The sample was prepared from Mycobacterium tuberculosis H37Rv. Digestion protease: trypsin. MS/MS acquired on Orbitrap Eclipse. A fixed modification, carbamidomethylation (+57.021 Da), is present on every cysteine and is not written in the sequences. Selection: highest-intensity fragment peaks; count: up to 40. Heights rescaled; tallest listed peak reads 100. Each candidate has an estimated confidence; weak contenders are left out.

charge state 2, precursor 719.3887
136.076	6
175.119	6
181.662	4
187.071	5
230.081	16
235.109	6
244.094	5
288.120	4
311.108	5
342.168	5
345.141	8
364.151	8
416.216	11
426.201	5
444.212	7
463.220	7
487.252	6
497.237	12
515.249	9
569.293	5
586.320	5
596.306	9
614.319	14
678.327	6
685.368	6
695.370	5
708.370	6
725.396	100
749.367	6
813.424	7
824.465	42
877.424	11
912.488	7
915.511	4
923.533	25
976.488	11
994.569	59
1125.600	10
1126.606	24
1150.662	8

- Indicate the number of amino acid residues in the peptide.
  A total of 14 residues.

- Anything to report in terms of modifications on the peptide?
  No, none.

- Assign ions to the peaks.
  y1 +R (175.119); y6 (725.396); y7 +V (824.465); y8 +V (923.533); y9 +A (994.569); y11 +GV (1150.662); b3 +TGE (288.120); b4 +G (345.141); b5 +V (444.212); b6 +A (515.249); b7 +V (614.319); y6-NH3 (708.370); b5-H2O (426.201); b6-H2O (497.237); b7-H2O (596.306); b8-H2O (695.370); a5 (416.216); a6 (487.252); a7 (586.320); internal-GE (187.071); internal-GEG (244.094)

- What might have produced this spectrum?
  TGEGVAVVPPEQVR
How sure: confident
Could also be: none close
Probable second peptide in the scan: YAEVVQAGLGEM[Oxidation]R (2+, m/z 719.85): b2 (235.109); b3 (364.151); b4 (463.220); y6 (678.327); y7 (749.367); y8 (877.424); y9 (976.488)